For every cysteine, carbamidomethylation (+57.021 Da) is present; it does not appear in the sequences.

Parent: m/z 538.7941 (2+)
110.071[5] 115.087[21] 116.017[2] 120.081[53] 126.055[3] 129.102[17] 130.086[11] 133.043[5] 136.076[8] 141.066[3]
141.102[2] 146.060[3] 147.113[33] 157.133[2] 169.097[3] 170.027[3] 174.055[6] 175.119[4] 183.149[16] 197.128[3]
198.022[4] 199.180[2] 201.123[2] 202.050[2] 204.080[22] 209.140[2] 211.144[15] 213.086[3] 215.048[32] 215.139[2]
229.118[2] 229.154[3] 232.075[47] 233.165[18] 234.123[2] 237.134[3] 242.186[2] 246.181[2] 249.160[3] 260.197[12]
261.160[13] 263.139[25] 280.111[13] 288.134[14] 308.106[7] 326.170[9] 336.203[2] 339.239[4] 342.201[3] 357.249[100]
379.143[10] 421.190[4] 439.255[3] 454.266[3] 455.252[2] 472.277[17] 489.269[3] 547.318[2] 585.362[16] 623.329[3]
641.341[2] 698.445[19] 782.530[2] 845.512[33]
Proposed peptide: ACFIIDPLK
Match confidence: secure
Competing matches: none
PTMs: only the fixed ones; Formula: C50H81N11O13S; Cleavages seen: 7 of 8; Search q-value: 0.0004; From protein: 1-Cys peroxiredoxin (LOC118267240, A0A2H1WM86); Species: Spodoptera frugiperda; Measured neutral mass: 1075.574 Da; Residues whose order the peaks leave open: A1-C2
Ions assigned: 120.081 is imm(F) | 129.102 is y1-H2O | 130.086 is y1-NH3 | 133.043 is imm(C(cam)) | 147.113 is y1 | 183.149 is PL-CO internal | 201.123 is ID-CO internal | 204.080 is a2 | 211.144 is PL internal | 213.086 is DP internal | 229.118 is ID internal | 232.075 is b2 | 233.165 is FI-CO internal | 242.186 is y2-H2O | 260.197 is y2 | 261.160 is FI internal | 280.111 is CF-CO internal | 308.106 is CF internal | 326.170 is IDP internal | 339.239 is y3-H2O | 342.201 is IID internal | 357.249 is y3 | 379.143 is b3 | 421.190 is CFI internal | 439.255 is IIDP internal | 454.266 is y4-H2O | 455.252 is y4-NH3 | 472.277 is y4 | 489.269 is FIID internal | 585.362 is y5 | 698.445 is y6 | 845.512 is y7

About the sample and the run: Organisms in this study: Spodoptera frugiperda and Trichoplusia ni. The digestion used trypsin. Peaks come from MaxQuant's processed lists, in which most multiply charged fragments are given as 1+.